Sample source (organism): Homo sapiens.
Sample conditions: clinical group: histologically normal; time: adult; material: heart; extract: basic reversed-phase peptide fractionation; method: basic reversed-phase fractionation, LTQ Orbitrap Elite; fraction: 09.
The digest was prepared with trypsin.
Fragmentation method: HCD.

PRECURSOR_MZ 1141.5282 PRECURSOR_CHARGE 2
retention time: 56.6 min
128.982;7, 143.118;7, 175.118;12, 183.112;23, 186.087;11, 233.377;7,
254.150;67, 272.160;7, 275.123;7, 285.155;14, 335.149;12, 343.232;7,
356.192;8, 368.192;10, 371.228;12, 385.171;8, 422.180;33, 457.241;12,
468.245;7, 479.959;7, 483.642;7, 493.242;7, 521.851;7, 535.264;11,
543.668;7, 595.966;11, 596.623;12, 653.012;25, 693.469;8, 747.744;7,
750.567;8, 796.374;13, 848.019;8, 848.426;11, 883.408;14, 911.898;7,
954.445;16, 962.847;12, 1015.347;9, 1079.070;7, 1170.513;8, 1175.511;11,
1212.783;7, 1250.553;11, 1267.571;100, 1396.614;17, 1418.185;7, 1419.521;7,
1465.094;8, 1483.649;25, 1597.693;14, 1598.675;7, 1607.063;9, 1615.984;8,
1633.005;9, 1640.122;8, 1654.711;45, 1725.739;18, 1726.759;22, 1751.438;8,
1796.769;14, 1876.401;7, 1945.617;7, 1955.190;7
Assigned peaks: 175.12 y1, 335.15 y2, 422.18 y3, 535.26 y4, 796.37 y6, 883.41 y7, 954.45 y8, 1170.51 y10, 1267.57 y11, 1396.61 y12, 1483.65 y13, 1597.69 y14, 1654.71 y15, 1725.74 y16, 1796.77 y17, 272.16 b3, 371.23 b4, 1250.55 y11-NH3, 183.11 b2-H2O, 254.15 b3-H2O, 468.25 b5-NH3, 343.23 a4, 186.09 int(NA), 285.16 int(AVN), 356.19 int(AVNA), 385.17 int(PSEA)
Interpretation: VTAVNAAGNSEPSEASNFISC[Carbamidomethyl]R at M+1 (high, 90%)
Modifications: carbamidomethylation on C21 | Elemental formula: C93H149N29O36S | Monoisotopic mass: 2280.0441 Da | Share of listed intensity explained: 61% | Backbone bonds with an ion: 17 of 21 | Precursor neutral mass: 2281.042 Da (M+1 peak)